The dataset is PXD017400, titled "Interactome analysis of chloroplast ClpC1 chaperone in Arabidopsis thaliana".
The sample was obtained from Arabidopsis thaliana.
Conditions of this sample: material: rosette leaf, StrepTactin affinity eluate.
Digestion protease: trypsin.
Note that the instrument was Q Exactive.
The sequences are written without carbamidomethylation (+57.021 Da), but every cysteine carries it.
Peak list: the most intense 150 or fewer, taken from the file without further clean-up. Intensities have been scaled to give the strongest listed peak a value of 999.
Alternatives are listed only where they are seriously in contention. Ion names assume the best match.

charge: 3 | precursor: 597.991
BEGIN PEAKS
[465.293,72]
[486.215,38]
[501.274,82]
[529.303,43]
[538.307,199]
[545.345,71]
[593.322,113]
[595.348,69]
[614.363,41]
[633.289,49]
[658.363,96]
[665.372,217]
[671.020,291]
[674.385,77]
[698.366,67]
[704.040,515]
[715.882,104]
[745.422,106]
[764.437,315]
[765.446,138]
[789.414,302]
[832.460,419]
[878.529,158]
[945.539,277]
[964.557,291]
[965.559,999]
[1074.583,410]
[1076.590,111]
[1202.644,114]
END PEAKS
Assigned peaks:
y4 545.345
y5 +E 674.385
y6 +A 745.422
y7 +S 832.460
y8 +I 945.539
y9 +E 1074.583
y10 +Q 1202.644
y11++ +L 658.363
y12++ +D 715.882
y13++ +F 789.414
Putative IDs:
* TLFDLQEISAEIREK - 99%
Share of listed intensity explained: 34%
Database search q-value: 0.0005
Neutral mass: 1790.951 Da
Order taken from the database: T1-L2, I12-K15